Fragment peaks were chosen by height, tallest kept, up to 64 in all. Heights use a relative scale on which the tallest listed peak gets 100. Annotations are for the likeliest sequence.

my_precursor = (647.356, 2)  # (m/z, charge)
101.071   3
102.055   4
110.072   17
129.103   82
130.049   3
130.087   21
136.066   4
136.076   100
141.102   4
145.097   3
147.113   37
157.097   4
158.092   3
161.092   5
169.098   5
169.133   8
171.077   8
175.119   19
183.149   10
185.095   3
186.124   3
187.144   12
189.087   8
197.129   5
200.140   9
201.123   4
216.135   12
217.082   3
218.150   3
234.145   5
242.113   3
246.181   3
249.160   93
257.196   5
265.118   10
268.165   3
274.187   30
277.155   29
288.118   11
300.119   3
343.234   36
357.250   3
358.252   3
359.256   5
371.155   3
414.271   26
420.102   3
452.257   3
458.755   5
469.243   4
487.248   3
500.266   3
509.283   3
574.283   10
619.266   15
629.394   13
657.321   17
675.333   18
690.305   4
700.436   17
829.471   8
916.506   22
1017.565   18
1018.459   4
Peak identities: y1 +K (147.113); y2 +V (246.181); y3 +P (343.234); y4 +A (414.271); y6 +SK (629.394); y7 +A (700.436); y8 +E (829.471); y9 +S (916.506); y9^2 (458.755); y10 +T (1017.565); y10^2 (509.283); b2 +LY (277.155); y1-H2O (129.103); y1-NH3 (130.087); a2 (249.160); internal AP-CO (141.102); internal TS-CO (161.092); internal AP (169.098); internal PV-CO (169.133); internal TS-H2O (171.077); internal TS (189.087); internal PV (197.129); internal KA (200.140); internal SK (216.135); internal SE (217.082); internal YT (265.118); internal APV (268.165); internal SEA (288.118); imm(E) (102.055); imm(Y) (136.076)
Likeliest peptide: LYTSEASKAPVK
Estimated confidence: almost certain, 99%
PTMs: none
Molecular formula: C58H96N14O19
Matched intensity: 72%
Species: Neurospora crassa
Measured neutral mass: 1292.697 Da

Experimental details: Species of origin: Neurospora crassa. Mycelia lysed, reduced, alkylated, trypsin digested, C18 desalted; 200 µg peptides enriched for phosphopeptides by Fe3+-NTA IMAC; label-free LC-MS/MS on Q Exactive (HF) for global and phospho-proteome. Sample details: strain: FGSC 2489; genotype: wild type; medium: Vogel's salts, pre-grown on 2% sucrose; treatment: D-galacturonic acid + L-rhamnose; dose: 1 mM each; time: 2 minute. enzyme=trypsin.